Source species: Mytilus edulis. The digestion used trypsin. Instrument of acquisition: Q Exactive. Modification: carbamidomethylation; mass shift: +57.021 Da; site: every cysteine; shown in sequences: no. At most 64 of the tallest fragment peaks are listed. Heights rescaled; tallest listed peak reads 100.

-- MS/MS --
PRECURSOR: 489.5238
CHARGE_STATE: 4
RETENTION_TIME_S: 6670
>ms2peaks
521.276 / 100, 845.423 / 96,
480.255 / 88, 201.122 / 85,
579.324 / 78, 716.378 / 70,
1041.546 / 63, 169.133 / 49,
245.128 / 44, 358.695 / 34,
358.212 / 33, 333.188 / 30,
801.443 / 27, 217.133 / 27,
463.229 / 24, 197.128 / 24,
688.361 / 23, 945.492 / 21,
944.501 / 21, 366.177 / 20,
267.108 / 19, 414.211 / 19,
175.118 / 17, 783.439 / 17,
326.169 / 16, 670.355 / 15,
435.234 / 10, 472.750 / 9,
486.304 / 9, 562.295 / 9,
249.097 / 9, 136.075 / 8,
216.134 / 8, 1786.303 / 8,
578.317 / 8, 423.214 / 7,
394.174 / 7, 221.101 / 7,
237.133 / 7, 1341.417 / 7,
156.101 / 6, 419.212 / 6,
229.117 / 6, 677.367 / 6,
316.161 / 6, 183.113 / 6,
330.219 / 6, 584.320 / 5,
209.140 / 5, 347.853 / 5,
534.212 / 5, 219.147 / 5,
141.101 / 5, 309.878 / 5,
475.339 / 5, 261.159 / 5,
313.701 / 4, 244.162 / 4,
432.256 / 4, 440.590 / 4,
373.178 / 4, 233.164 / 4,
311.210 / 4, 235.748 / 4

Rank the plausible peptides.
- DLSKPFILPVEHVFSAR, confident, 99%

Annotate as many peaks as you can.
175.118  y1
333.188  y3
480.255  y4
579.324  y5
716.378  y6
358.695  y6(2+)
845.423  y7
423.214  y7(2+)
944.501  y8
472.750  y8(2+)
1041.546  y9
521.276  y9(2+)
347.853  y9(3+)
229.117  b2
688.361  b6
801.443  b7
316.161  y3-NH3
463.229  y4-NH3
562.295  y5-NH3
414.211  y7-H2O(2+)
670.355  b6-H2O
783.439  b7-H2O
201.122  a2
169.133  internal-PV-CO
197.128  internal-PV
209.140  internal-HV-CO
216.134  internal-SK
217.133  internal-PF-CO
233.164  internal-FI-CO
237.133  internal-HV
245.128  internal-PF
249.097  internal-EH-H2O
261.159  internal-FI
267.108  internal-EH
326.169  internal-PVE
358.212  internal-PFI
366.177  internal-VEH
486.304  internal-KPFI

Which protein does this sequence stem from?
protein-synthesizing GTPase (MEDL_13751, A0A8S3R1R2), residues 245 to 261 (other genes whose proteins hold it: 1).

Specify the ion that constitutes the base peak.
mz=521.276; ion=y9(2+); description=the last 9 residues (PVEHVFSAR), charge 2+

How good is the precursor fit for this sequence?
Calculation gives m/z 489.5242, hence an error of -0.8 ppm.